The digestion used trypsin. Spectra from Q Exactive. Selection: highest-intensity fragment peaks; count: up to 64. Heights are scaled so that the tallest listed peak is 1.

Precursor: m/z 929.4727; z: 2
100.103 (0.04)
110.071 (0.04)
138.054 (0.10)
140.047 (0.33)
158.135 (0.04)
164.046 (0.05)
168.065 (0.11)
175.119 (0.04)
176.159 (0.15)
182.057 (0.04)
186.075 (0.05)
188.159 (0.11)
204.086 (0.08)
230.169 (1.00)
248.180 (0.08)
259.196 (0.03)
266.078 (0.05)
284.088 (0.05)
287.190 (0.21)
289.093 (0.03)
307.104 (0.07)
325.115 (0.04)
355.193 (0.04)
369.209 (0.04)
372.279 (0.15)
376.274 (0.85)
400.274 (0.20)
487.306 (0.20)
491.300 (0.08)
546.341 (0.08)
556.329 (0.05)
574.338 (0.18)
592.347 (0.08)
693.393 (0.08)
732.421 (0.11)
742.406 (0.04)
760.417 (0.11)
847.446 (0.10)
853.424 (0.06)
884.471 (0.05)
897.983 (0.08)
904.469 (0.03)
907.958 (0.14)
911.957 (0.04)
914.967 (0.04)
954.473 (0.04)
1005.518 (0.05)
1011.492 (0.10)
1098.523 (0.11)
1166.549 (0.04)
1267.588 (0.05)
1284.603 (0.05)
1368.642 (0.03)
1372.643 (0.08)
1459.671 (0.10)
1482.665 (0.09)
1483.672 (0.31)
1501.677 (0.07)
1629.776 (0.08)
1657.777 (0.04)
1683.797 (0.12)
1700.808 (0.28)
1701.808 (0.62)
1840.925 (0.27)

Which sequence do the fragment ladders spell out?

For precursor m/z 929.4727 and charge 2+: neutral mass 1856.931 Da.

y ladder from the C-terminus, baseline water + proton = 19.018:
y1 376.274: +357.256 = K(+229.16)
y2 491.300: +115.026 = D
y3 592.347: +101.047 = T
y4 693.393: +101.046 = T
y5 853.424: +160.031 = C(+57.02)
y6 954.473: +101.049 = T
y7 1011.492: +57.019 = G
y8 1098.523: +87.031 = S
y9 1284.603: +186.080 = W
MH+ - last y ion: 573.34 = residues left unassigned

The b-ion series, read from the N-terminus, with a start of 1.007 (one proton):
b1 287.190: +286.183 = G with the terminal +229.16
b2 400.274: +113.084 = L/I
b3 487.306: +87.032 = S
b4 574.338: +87.032 = S
b5 760.417: +186.079 = W
b6 847.446: +87.029 = S
b7 904.469: +57.023 = G
b8 1005.518: +101.049 = T
b 1482.665: +477.147 = residues left unassigned
From the final b ion to the full peptide (MH+, water subtracted): 357.26 = K(+229.16)

Sequence matched: (+229.16)-GLSSWSGTC(+57.02)TTDK(+229.16) (theoretical mass 1856.934 Da). Telling L from I takes more than these masses.

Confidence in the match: 99%
Fragment ions: 376.274 [y1] | 491.300 [y2] | 592.347 [y3] | 693.393 [y4] | 853.424 [y5] | 954.473 [y6] | 1011.492 [y7] | 1098.523 [y8] | 1284.603 [y9] | 287.190 [b1] | 400.274 [b2] | 487.306 [b3] | 574.338 [b4] | 760.417 [b5] | 847.446 [b6] | 904.469 [b7] | 1005.518 [b8] | 1482.665 [b12] | 1267.588 [y9-NH3] | 556.329 [b4-H2O] | 742.406 [b5-H2O] | 259.196 [a1] | 372.279 [a2] | 546.341 [a4] | 732.421 [a5] | 230.169 [tag ion]